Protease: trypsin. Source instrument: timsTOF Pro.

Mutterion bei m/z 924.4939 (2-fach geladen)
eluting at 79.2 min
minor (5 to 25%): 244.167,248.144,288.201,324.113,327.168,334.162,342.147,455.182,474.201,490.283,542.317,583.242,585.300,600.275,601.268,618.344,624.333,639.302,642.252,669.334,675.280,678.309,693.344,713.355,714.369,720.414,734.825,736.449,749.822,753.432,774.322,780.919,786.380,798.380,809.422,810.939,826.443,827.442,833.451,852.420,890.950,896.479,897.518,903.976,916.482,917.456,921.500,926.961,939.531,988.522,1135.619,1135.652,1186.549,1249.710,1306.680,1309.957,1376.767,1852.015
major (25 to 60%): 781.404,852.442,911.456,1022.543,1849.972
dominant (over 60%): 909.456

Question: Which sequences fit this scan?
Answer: GQTGQQLLLGAYQALMR
Certainty: 0.99
Could also be: none in contention

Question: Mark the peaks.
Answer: [(490.283, "y4"), (618.344, "y5"), (781.404, "y6"), (852.442, "y7"), (909.456, "y8"), (1022.543, "y9"), (1135.619, "y10"), (1376.767, "y12"), (600.275, "b6"), (713.355, "b7"), (826.443, "b8"), (939.531, "b9"), (455.182, "b5-NH3"), (583.242, "b6-NH3"), (809.422, "b8-NH3"), (921.500, "b9-H2O")]

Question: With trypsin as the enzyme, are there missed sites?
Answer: The peptide contains none.